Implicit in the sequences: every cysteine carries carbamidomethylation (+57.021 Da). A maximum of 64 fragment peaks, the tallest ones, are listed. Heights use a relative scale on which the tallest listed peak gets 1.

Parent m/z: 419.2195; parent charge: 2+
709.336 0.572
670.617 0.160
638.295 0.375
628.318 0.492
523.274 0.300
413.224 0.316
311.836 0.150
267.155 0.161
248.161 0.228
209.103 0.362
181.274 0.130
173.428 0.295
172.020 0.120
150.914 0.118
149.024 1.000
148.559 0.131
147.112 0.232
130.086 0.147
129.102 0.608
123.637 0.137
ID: KADSSTTK
Match probability: 99%
Alternatives: -
Modified residues: none | Molecular formula: C33H60N10O15 | Cleavages seen: 5 of 7 | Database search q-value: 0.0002 | Protein match: Protein DEK (DEK, P35659) | Position in protein: 284-291 | Organism: Homo sapiens | Stretches of unproven order: S4-T6
Identified fragments: 129.102 [y_1-H2O]; 130.086 [y_1-NH3]; 147.112 [y_1]; 248.161 [y_2]; 523.274 [y_5]; 638.295 [y_6]; 709.336 [y_7]

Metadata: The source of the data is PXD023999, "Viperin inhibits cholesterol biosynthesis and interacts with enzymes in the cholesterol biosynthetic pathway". The material is from Homo sapiens. Recorded for this sample: strain: HEK293T; material: cells; genotype: 3x-FLAG empty vector; treatment: anti-FLAG pull-down; extract: anti-FLAG immunoprecipitation. The digesting enzyme was trypsin. The spectra come from Orbitrap Fusion, and fragmentation was by HCD.